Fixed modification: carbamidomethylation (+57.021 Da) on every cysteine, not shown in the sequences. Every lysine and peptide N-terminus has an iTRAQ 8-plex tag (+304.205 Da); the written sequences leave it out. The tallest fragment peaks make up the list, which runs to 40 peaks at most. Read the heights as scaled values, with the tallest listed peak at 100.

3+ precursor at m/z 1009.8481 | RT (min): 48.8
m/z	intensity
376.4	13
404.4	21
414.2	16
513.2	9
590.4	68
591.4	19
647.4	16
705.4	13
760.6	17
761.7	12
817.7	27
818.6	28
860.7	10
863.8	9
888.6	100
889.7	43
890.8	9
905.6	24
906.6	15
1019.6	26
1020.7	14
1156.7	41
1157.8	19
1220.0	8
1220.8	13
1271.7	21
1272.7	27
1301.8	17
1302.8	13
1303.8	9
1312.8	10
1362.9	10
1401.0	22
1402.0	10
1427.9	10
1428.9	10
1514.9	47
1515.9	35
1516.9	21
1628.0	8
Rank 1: VGEGLGAPSNDVISGVDHNSLDSNLTR
Confidence: 99%
Not ruled out: none in contention
Modifications: only the fixed ones
Theoretical neutral mass: 3026.5212 Da
Precursor error: +0.4 ppm
Matched intensity: 79%
Bond coverage: 14 of 26
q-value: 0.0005
Order taken from the database: G2-G4, P8-D11, S14-V16, L21-D22, S23-R27
Peaks accounted for:
- b7, 888.6
- y5, 590.4
- y14, 1514.9
- b7 isotope, 889.7
- y10, 1156.7
- y14 isotope, 1515.9
- y7, 818.6
- b6, 817.7
- y9, 1019.6
- y8, 905.6
- b12, 1401.0
- y11, 1271.7
- b1, 404.4
- y10 isotope, 1157.8
- y5 isotope, 591.4
- b5, 760.6
- b11, 1301.8
- b4, 647.4
- y8 isotope, 906.6
- y9 isotope, 1020.7
- a1, 376.4
- b11 isotope, 1302.8
- b12 isotope, 1402.0
- y26^2+, 1312.8
- y24^2+ or b22^2+, 1220.0
- y15, 1628.0

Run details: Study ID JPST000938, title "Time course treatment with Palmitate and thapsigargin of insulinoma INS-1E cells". Material from Rattus rattus was analysed. Sample conditions: material: INS-1E insulinoma cells; strain: INS-1E. Digest: trypsin. The instrument was LTQ Orbitrap Velos, and the fragmentation method was CID. Fragment masses are of low resolution, good to about 0.5 m/z.